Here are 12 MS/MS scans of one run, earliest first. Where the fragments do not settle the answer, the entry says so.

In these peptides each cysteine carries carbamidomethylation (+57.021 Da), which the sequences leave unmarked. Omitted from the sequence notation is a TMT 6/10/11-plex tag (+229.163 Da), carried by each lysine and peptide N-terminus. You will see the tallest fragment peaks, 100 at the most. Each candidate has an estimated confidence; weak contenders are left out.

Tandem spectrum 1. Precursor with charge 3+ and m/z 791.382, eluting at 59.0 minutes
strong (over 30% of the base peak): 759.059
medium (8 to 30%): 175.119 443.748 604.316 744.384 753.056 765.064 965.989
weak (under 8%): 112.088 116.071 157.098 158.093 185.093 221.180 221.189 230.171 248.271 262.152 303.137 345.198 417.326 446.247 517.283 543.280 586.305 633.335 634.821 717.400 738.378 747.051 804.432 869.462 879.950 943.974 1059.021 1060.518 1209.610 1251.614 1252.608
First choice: DTASLSTTPSES(+79.97)PRAQATSR, 70%; else DTASLSTT(+79.97)PSESPRAQATSR, 10%; else DTASLSTTPS(+79.97)ESPRAQATSR, 10%
From protein: Gephyrin (Gphn, Q8BUV3)
Residues: 259-278
Observed mass: 2371.124 Da
Ions assigned, taking the likeliest candidate: [(112.09, "imm R-17"), (158.09, "y1-17"), (175.12, "y1"), (230.17, "cleaved tag"), (262.15, "y2"), (345.20, "b1"), (443.75, "y8^2"), (446.25, "b2"), (517.28, "b3"), (586.31, "b4-18"), (604.32, "b4"), (633.34, "y6"), (634.82, "y12-98^2"), (717.40, "b5"), (804.43, "b6"), (869.46, "y8-17")]

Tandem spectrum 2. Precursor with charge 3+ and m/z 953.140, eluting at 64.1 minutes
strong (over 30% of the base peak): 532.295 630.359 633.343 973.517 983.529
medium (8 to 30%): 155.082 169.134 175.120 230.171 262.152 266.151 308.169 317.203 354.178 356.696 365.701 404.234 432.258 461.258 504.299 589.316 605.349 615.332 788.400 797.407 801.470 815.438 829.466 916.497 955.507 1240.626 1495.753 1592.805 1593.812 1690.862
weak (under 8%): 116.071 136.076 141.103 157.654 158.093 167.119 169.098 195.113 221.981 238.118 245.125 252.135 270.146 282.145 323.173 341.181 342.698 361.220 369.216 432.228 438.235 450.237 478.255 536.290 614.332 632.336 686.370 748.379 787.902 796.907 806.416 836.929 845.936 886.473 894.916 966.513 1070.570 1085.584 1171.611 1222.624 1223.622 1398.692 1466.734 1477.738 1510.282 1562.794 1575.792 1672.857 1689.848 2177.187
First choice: SSGATPVSGPPPPSAS(+79.97)STPAGQPTAVSR, 80%; else SSGATPVSGPPPPS(+79.97)ASSTPAGQPTAVSR, 10%; else SSGATPVSGPPPPSASST(+79.97)PAGQPTAVSR, 5%
From protein: SRC kinase signaling inhibitor 1 (Srcin1, Q9QWI6)
Residues: 687-714
Observed mass: 2856.398 Da
Ions assigned, taking the likeliest candidate: [(141.10, "internal PA-28"), (155.08, "internal GP"), (158.09, "y1-17"), (167.12, "internal PP-28"), (169.10, "internal PA"), (175.12, "y1"), (195.11, "internal PP"), (230.17, "cleaved tag"), (245.13, "y2-17"), (252.14, "internal GPP"), (262.15, "y2"), (270.15, "internal ATP"), (282.15, "internal PPS"), (317.20, "b1"), (341.18, "internal PVSG"), (354.18, "internal PAGQ"), (361.22, "y3"), (369.22, "internal ATPV"), (404.23, "b2"), (432.26, "y4"), (438.24, "internal PVSGP"), (450.24, "internal PPPSA"), (461.26, "b3"), (504.30, "a4"), (532.30, "b4"), (605.35, "a5"), (615.33, "b5-18"), (630.36, "y6"), (633.34, "b5"), (748.38, "y16-98^2"), (796.91, "y17-98^2"), (801.47, "a7"), (815.44, "y8"), (829.47, "b7"), (886.47, "y9"), (916.50, "b8"), (955.51, "b9-18"), (973.52, "b9"), (983.53, "y10"), (1070.57, "b10"), (1171.61, "y12"), (1240.63, "y13-98"), (1398.69, "y15-98"), (1495.75, "y16-98"), (1592.81, "y17-98"), (1593.81, "y17-98 iso1"), (1689.85, "y18-98")]

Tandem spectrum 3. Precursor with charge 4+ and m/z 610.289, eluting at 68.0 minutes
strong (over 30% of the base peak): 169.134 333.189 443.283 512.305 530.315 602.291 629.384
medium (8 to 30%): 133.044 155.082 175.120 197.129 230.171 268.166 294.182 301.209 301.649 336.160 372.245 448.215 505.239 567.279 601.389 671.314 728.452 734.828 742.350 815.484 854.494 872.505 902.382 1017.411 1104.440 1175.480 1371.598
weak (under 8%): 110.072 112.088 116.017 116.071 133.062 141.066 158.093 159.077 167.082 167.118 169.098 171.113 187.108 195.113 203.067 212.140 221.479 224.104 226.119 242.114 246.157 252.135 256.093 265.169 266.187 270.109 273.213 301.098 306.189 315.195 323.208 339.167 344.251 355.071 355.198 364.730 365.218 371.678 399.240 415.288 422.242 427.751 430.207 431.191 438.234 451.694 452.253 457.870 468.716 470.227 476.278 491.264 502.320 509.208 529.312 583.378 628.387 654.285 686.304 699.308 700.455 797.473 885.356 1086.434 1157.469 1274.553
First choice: AAASVVSGPPVASDCAS(+79.97)PGDSAR, 99%
From protein: Caskin-1 (Caskin1, Q6P9K8)
Residues: 1347-1369
Observed mass: 2437.127 Da
Order not shown by the fragments: P9-S17
Ions assigned: [(112.09, "imm R-17"), (133.04, "imm C(cam)"), (141.07, "internal AS-18"), (155.08, "internal GP"), (158.09, "y1-17"), (159.08, "internal AS"), (167.12, "internal PP-28"), (169.10, "internal SV-18"), (169.13, "internal PV-28"), (171.11, "internal VA"), (175.12, "y1"), (187.11, "internal SV"), (195.11, "internal PP"), (197.13, "internal PV"), (203.07, "internal SD"), (224.10, "internal SGP-18"), (230.17, "cleaved tag"), (242.11, "internal SGP"), (246.16, "y2"), (252.14, "internal GPP"), (268.17, "internal PVA"), (270.11, "internal PGD"), (273.21, "a1"), (294.18, "internal PPV"), (301.21, "b1"), (301.65, "y6^2"), (333.19, "y3"), (336.16, "y7-98^2"), (339.17, "internal SGPP"), (344.25, "a2"), (355.20, "internal PVAS"), (365.22, "internal PPVA"), (371.68, "y8-98^2"), (372.25, "b2"), (415.29, "a3"), (430.21, "y4-18"), (431.19, "y4-17"), (443.28, "b3"), (448.22, "y4"), (451.69, "y9-98^2"), (452.25, "internal PPVAS"), (470.23, "internal PVASD"), (502.32, "a4"), (505.24, "y5"), (509.21, "y10-98^2"), (512.31, "b4-18"), (530.32, "b4"), (567.28, "internal PPVASD"), (601.39, "a5"), (602.29, "y6"), (629.38, "b5"), (671.31, "y7-98"), (686.30, "y14-98^2"), (700.46, "a6"), (728.45, "b6"), (734.83, "y15-98^2"), (742.35, "y8-98"), (797.47, "b7-18"), (815.48, "b7"), (854.49, "b8-18"), (872.51, "b8"), (902.38, "y9-98"), (1017.41, "y10-98"), (1104.44, "y11-98"), (1175.48, "y12-98"), (1274.55, "y13-98"), (1371.60, "y14-98")]

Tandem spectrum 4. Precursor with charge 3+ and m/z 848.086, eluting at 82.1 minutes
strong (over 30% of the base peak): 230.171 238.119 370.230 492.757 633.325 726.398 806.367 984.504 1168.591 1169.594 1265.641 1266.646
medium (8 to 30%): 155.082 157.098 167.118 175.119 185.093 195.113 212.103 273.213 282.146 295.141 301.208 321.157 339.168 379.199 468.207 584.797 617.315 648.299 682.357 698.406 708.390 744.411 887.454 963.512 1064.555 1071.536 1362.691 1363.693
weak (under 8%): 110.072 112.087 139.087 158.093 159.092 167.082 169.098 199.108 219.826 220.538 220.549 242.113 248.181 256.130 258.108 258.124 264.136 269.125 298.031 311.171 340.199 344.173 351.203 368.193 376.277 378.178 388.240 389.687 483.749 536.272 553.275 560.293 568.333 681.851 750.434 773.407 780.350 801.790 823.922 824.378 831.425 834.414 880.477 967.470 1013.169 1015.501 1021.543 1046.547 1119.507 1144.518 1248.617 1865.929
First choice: AS(+79.97)PTGTPGTTPPPSPGGGVGGAAWR, 99%
From protein: Serine/threonine-protein kinase BRSK1 (Brsk1, Q5RJI5)
Residues: 526-550
Observed mass: 2541.236 Da
Order not shown by the fragments: P3-T6, P7-T10, G18-V19, G21-W24
Ions assigned: [(112.09, "imm R-17"), (155.08, "internal PG"), (157.10, "internal GV"), (158.09, "y1-17"), (159.09, "imm W"), (167.08, "internal PS-18"), (167.12, "internal PP-28"), (175.12, "y1"), (185.09, "internal PS"), (195.11, "internal PP"), (199.11, "internal PT"), (212.10, "internal PGG"), (230.17, "cleaved tag"), (238.12, "internal PTG-18"), (242.11, "internal SPG"), (256.13, "internal PTG"), (258.12, "internal AW"), (264.14, "internal PPS-18"), (269.13, "internal PGGG"), (273.21, "a1"), (282.15, "internal PPS"), (301.21, "b1"), (339.17, "internal PSPG"), (344.17, "y2-17"), (368.19, "internal PGGGV"), (370.23, "b2-98"), (379.20, "internal PPPS"), (468.21, "b2"), (492.76, "y11^2"), (536.27, "y12^2"), (560.29, "y5"), (568.33, "b4-98"), (584.80, "y13^2"), (617.32, "y6"), (633.33, "y14^2"), (648.30, "b4-18"), (681.85, "y15^2"), (726.40, "b6-98"), (773.41, "y8"), (806.37, "b6-18"), (824.38, "b6"), (880.48, "b8-98"), (887.45, "y10"), (967.47, "y11-17"), (984.50, "y11"), (1071.54, "y12"), (1168.59, "y13"), (1169.59, "y13 iso1"), (1248.62, "y14-17"), (1265.64, "y14"), (1266.65, "y14 iso1"), (1362.69, "y15"), (1363.69, "y15 iso1")]

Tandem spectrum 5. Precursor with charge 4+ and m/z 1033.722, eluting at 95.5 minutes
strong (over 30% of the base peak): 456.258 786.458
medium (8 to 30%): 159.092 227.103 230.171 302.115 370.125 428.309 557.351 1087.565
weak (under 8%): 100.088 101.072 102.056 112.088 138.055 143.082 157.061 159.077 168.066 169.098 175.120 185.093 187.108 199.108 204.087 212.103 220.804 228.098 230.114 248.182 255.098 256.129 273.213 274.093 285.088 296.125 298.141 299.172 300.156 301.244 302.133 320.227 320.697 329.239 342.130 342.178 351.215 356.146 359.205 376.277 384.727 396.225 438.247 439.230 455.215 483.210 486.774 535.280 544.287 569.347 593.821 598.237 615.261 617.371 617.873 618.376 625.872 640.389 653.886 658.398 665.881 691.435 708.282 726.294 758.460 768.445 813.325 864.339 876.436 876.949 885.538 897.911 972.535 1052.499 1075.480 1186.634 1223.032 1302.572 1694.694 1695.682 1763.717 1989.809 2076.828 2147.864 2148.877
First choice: VVETQWDVSSAASPES(+79.97)PEECARPEEPASPEDPPSR, 55%; else VVETQWDVSSAAS(+79.97)PESPEECARPEEPASPEDPPSR, 20%; else VVETQWDVS(+79.97)SAASPESPEECARPEEPASPEDPPSR, 5%; else VVETQWDVSS(+79.97)AASPESPEECARPEEPASPEDPPSR, 5%
From protein: Kelch repeat and BTB domain-containing protein 11 (Kbtbd11, Q8BNW9)
Residues: 80-114
Observed mass: 4130.859 Da
Ions assigned, taking the likeliest candidate: [(101.07, "imm Q"), (102.06, "imm E"), (112.09, "imm R-17"), (143.08, "internal AA"), (159.08, "internal SA"), (159.09, "imm W"), (169.10, "internal PA"), (175.12, "y1"), (185.09, "internal SP"), (187.11, "internal VS"), (199.11, "internal PE-28"), (212.10, "internal TQ-18"), (227.10, "internal PE"), (230.11, "internal TQ"), (230.17, "cleaved tag"), (256.13, "internal ASP"), (298.14, "internal EPA"), (301.24, "a1"), (302.12, "internal WD"), (329.24, "b1"), (342.13, "internal PED"), (342.18, "y3-17"), (356.15, "internal PEE"), (359.21, "y3"), (428.31, "b2"), (438.25, "y4-18"), (439.23, "y4-17"), (456.26, "y4"), (557.35, "b3"), (640.39, "b4-18"), (658.40, "b4"), (758.46, "a5"), (768.45, "b5-18"), (786.46, "b5"), (897.91, "y16^2"), (972.54, "b6"), (1052.50, "y10"), (1075.48, "y19^2"), (1087.57, "b7"), (1186.63, "b8"), (1223.03, "y22-98^2")]

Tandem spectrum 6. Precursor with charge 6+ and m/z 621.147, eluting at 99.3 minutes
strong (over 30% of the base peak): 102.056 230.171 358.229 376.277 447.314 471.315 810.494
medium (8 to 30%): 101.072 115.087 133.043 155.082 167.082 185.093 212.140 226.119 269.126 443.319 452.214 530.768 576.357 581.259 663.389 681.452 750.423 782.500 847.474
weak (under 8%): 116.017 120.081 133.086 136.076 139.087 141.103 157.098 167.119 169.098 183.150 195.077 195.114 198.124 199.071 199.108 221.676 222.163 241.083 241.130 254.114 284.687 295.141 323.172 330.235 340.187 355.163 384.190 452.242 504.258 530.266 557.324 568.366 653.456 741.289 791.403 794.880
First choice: QLPLEPGNPTGQIS(+79.97)PQPAPPQEECPSSEAK, 75%; else QLPLEPGNPT(+79.97)GQISPQPAPPQEECPSSEAK, 15%
From protein: MAP7 domain-containing protein 1 (Map7d1, A2AJI0)
Residues: 65-94
Observed mass: 3720.838 Da
Ions assigned, taking the likeliest candidate: [(101.07, "imm Q"), (102.06, "imm E"), (133.04, "imm C(cam)"), (141.10, "internal PA-28"), (155.08, "internal PG"), (157.10, "internal PS-28"), (167.08, "internal PS-18"), (167.12, "internal PP-28"), (169.10, "internal PA"), (185.09, "internal PS"), (195.11, "internal PP"), (198.12, "internal PQ-28"), (199.11, "internal PT"), (226.12, "internal PQ"), (230.17, "cleaved tag"), (269.13, "internal PGN"), (323.17, "internal PQP"), (330.24, "a1"), (340.19, "internal PLE"), (355.16, "internal PQE"), (358.23, "b1"), (376.28, "y1"), (384.19, "internal PTGQ"), (443.32, "a2"), (447.31, "y2"), (452.21, "internal PPQE"), (471.32, "b2"), (504.26, "y7^2"), (568.37, "b3"), (576.36, "y3"), (581.26, "internal PPQEE"), (653.46, "a4"), (663.39, "y4"), (681.45, "b4"), (741.29, "internal PPQEEC"), (750.42, "y5"), (782.50, "a5"), (810.49, "b5"), (847.47, "y6")]

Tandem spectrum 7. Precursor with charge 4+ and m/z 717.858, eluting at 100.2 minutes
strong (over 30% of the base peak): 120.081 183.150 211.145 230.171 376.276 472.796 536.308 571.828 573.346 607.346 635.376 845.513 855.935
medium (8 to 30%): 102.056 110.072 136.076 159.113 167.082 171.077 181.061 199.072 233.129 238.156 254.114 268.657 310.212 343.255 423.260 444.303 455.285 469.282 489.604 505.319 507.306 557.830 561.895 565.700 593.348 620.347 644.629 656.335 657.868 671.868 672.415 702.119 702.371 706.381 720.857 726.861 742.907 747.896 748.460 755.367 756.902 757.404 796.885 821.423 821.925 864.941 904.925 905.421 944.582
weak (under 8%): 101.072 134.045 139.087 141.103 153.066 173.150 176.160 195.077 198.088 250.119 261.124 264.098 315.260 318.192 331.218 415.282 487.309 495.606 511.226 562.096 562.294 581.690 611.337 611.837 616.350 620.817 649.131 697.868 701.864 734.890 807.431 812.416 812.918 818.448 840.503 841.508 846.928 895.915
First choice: LKEDS(+79.97)EAES(+79.97)TESVPLVCK, 85%; else LKEDS(+79.97)EAEST(+79.97)ESVPLVCK, 10%
From protein: Metabotropic glycine receptor (Gpr158, Q8C419)
Residues: 861-878
Observed mass: 2867.403 Da
Order not shown by the fragments: K2-E3, S5-E6, S9-V13
Ions assigned, taking the likeliest candidate: [(102.06, "imm E"), (230.17, "cleaved tag"), (268.66, "y2^2"), (310.21, "internal VPL"), (315.26, "a1"), (318.19, "y3^2"), (343.26, "b1"), (376.28, "y1"), (415.28, "b3^2"), (423.26, "y5^2"), (472.80, "b4^2"), (507.31, "b5-98^2"), (536.31, "y2"), (571.83, "b6-98^2"), (607.35, "b7-98^2"), (620.82, "b6^2"), (635.38, "y3"), (656.34, "b7^2"), (671.87, "b8-98^2"), (720.86, "b8^2"), (748.46, "y4"), (755.37, "b9-98^2"), (845.51, "y5"), (944.58, "b4")]

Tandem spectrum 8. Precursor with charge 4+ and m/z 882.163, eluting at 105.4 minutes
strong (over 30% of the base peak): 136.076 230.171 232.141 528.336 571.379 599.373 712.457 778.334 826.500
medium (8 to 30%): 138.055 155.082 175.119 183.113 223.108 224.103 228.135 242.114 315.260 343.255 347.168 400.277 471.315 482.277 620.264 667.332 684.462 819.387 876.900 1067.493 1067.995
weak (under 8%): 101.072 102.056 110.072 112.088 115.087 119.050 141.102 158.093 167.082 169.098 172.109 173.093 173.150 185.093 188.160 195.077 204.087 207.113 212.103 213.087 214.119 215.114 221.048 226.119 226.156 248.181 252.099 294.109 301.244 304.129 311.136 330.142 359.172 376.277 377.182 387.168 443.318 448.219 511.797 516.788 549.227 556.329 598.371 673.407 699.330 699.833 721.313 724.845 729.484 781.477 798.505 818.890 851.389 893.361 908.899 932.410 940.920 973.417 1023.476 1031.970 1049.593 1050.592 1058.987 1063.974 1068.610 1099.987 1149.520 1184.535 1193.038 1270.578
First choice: LGAGALNPGSYAS(+79.97)LEDTSDKM(+15.99)DGTASDDGR, 35%; else LGAGALNPGSYASLEDTS(+79.97)DKM(+15.99)DGTASDDGR, 30%; else LGAGALNPGSYASLEDT(+79.97)SDKM(+15.99)DGTASDDGR, 20%; else LGAGALNPGS(+79.97)YASLEDTSDKM(+15.99)DGTASDDGR, 10%
From protein: CLIP-associating protein 2 (Clasp2, Q8BRT1)
Residues: 401-430
Observed mass: 3524.623 Da
Ions assigned, taking the likeliest candidate: [(102.06, "imm E"), (112.09, "imm R-17"), (136.08, "imm Y"), (155.08, "internal PG"), (158.09, "y1-17"), (173.09, "internal TA"), (175.12, "y1"), (212.10, "internal NP"), (215.11, "y2-17"), (224.10, "internal PGS-18"), (228.14, "internal LN"), (230.17, "cleaved tag"), (232.14, "y2"), (242.11, "internal PGS"), (315.26, "a1"), (330.14, "y3-17"), (343.26, "b1"), (347.17, "y3"), (400.28, "b2"), (443.32, "a3"), (471.32, "b3"), (528.34, "b4"), (549.23, "y5"), (571.38, "a5"), (599.37, "b5"), (620.26, "y6"), (667.33, "y11-64^2"), (684.46, "a6"), (699.33, "y11^2"), (699.83, "y11^2 iso1"), (712.46, "b6"), (721.31, "y7"), (778.33, "y8"), (798.51, "a7"), (826.50, "b7"), (893.36, "y9"), (1049.59, "b10-18"), (1050.59, "b10-18 iso1"), (1063.97, "y18-98^2")]

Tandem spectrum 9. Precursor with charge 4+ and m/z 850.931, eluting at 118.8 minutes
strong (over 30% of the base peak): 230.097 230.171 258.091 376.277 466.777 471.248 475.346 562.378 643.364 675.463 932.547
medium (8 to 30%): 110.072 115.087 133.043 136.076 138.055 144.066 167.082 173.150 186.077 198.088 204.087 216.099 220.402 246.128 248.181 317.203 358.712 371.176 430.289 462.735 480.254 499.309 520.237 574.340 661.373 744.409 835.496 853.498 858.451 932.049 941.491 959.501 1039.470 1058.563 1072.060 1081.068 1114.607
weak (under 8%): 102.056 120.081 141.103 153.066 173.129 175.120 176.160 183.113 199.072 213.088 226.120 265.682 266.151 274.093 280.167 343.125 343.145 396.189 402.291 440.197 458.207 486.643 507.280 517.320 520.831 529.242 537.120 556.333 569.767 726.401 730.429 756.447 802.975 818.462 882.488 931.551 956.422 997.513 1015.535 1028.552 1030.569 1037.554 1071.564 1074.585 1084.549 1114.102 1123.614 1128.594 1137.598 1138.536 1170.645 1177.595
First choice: SLSGST(+79.97)NTVSS(+79.97)EGVTKDSIPCLSVK, 60%; else SLSGST(+79.97)NTVS(+79.97)SEGVTKDSIPCLSVK, 25%; else SLSGS(+79.97)TNTVSS(+79.97)EGVTKDSIPCLSVK, 5%
From protein: Syntaxin-binding protein 5-like (Stxbp5l, Q5DQR4)
Residues: 588-612
Observed mass: 3399.695 Da
Ions assigned, taking the likeliest candidate: [(102.06, "imm E"), (133.04, "imm C(cam)"), (198.09, "internal NT-18"), (216.10, "internal NT"), (230.10, "internal PC-28"), (230.17, "cleaved tag"), (258.09, "internal PC"), (317.20, "b1"), (371.18, "internal IPC"), (376.28, "y1"), (402.29, "a2"), (430.29, "b2"), (458.21, "internal SIPC"), (466.78, "y6^2"), (475.35, "y2"), (499.31, "b3-18"), (517.32, "b3"), (556.33, "b4-18"), (562.38, "y3"), (574.34, "b4"), (643.36, "b5-18"), (661.37, "b5"), (675.46, "y4"), (744.41, "b6-98"), (802.98, "y10^2"), (818.46, "y5-17"), (835.50, "y5"), (853.50, "y11^2"), (858.45, "b7-98"), (931.55, "y13^2"), (932.05, "y13^2 iso1"), (932.55, "y6"), (959.50, "b8-98"), (1039.47, "b8-18"), (1058.56, "b9-98"), (1138.54, "b9-18")]

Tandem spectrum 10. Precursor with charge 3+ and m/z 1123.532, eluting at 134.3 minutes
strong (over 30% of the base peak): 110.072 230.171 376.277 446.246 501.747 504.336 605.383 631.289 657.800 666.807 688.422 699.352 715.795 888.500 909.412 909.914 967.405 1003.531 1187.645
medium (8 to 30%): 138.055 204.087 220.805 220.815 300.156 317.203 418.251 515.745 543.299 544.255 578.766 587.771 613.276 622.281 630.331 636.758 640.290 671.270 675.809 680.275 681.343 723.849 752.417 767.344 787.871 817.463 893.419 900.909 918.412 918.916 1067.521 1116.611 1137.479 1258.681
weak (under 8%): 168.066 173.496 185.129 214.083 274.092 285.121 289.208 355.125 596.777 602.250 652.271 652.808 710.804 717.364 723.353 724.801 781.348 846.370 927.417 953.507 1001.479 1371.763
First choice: SEPSS(+79.97)PDHGSSAIEQDLAALDAEM(+15.99)TQK, 90%
Observed mass: 3367.574 Da
Order not shown by the fragments: S5-G9, S10-A12, E14-D16, L17-L20, D21-E23
Ions assigned: [(110.07, "imm H"), (185.13, "internal AI"), (230.17, "cleaved tag"), (289.21, "a1"), (300.16, "internal DLA"), (317.20, "b1"), (376.28, "y1"), (418.25, "a2"), (446.25, "b2"), (504.34, "y2"), (543.30, "b3"), (596.78, "b10-98^2"), (602.25, "b9^2"), (605.38, "y3"), (630.33, "b4"), (636.76, "b10-18^2"), (640.29, "b11-98^2"), (675.81, "b12-98^2"), (680.28, "b11-18^2"), (688.42, "y4-64"), (699.35, "b5-98"), (715.80, "b12-18^2"), (724.80, "b12^2"), (752.42, "y4"), (781.35, "b13^2"), (817.46, "y5-64"), (888.50, "y6-64"), (918.41, "b16-98^2"), (918.92, "b16-98^2 iso1"), (967.41, "b16^2"), (1003.53, "y7-64"), (1067.52, "y7"), (1116.61, "y8-64"), (1187.65, "y9-64"), (1258.68, "y10-64")]

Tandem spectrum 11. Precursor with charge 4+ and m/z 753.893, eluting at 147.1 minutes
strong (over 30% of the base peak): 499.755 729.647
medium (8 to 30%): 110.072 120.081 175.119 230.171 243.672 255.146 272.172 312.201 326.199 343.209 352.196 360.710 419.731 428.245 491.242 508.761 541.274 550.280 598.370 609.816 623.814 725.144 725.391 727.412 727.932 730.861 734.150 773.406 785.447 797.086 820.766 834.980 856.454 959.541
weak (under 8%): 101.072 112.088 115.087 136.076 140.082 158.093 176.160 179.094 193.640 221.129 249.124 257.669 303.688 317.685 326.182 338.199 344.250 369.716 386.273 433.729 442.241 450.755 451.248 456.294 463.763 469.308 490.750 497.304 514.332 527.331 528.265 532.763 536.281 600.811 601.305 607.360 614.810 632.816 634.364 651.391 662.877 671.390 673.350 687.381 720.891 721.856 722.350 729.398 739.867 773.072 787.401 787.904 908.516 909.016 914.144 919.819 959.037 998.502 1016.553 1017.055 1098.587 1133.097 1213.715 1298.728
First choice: RQHS(+79.97)YDTFVDLQKEEAALAPR, 99%
From protein: Glutamate receptor ionotropic, NMDA 2B (Grin2b, Q01097)
Residues: 1300-1320
Observed mass: 3011.543 Da
Order not shown by the fragments: S4-Y5
Ions assigned: [(101.07, "imm Q"), (110.07, "imm H"), (112.09, "imm R-17"), (120.08, "imm F"), (136.08, "imm Y"), (158.09, "y1-17"), (175.12, "y1"), (193.64, "b1^2"), (221.13, "internal TF-28"), (230.17, "cleaved tag"), (249.12, "internal TF"), (255.15, "y2-17"), (257.67, "b2^2"), (272.17, "y2"), (317.69, "b3-17^2"), (326.18, "y3-17"), (326.20, "b3^2"), (343.21, "y3"), (360.71, "b4-98^2"), (386.27, "b1"), (442.24, "b5-98^2"), (456.29, "y4"), (497.30, "b2-17"), (499.76, "b6-98^2"), (514.33, "b2"), (527.33, "y5"), (550.28, "b7-98^2"), (598.37, "y6"), (607.36, "y9^2"), (623.81, "b8-98^2"), (634.36, "b3-17"), (651.39, "b3"), (662.88, "y10-17^2"), (671.39, "y10^2"), (673.35, "b9-98^2"), (727.41, "y7"), (727.93, "y11^2"), (729.40, "precursor-98^4"), (730.86, "b10-98^2"), (785.45, "y12^2"), (787.40, "b11-98^2"), (787.90, "b11-98^2 iso1"), (834.98, "y13^2"), (856.45, "y8"), (908.52, "y14^2"), (909.02, "y14^2 iso1"), (959.04, "y15^2"), (959.54, "y15^2 iso1"), (998.50, "b6-98"), (1016.55, "y16^2"), (1017.06, "y16^2 iso1"), (1213.72, "y9")]

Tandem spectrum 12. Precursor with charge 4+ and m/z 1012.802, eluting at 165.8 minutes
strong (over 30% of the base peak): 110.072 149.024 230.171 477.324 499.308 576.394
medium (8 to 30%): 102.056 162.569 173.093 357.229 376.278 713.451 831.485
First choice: SLS(+79.97)PIIGKDVLTSTYGATAETLSTSTTTHVTK, 50%; else S(+79.97)LSPIIGKDVLTSTYGATAETLSTSTTTHVTK, 10%; else anything else, 40%
Observed mass: 4047.179 Da
Ions assigned, taking the likeliest candidate: [(102.06, "imm E"), (110.07, "imm H"), (173.09, "internal AT"), (230.17, "cleaved tag"), (357.23, "y4^2"), (376.28, "y1"), (477.32, "y2"), (499.31, "b3-98"), (576.39, "y3"), (713.45, "y4"), (831.49, "b11^2")]

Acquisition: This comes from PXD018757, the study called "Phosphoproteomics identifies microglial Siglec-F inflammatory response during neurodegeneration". Taxon: Mus musculus. Conditions of this sample: method: TMT labelled, phosphopeptide enrichment, LC-MS/MS. Protease: trypsin. Fragmentation was done with HCD.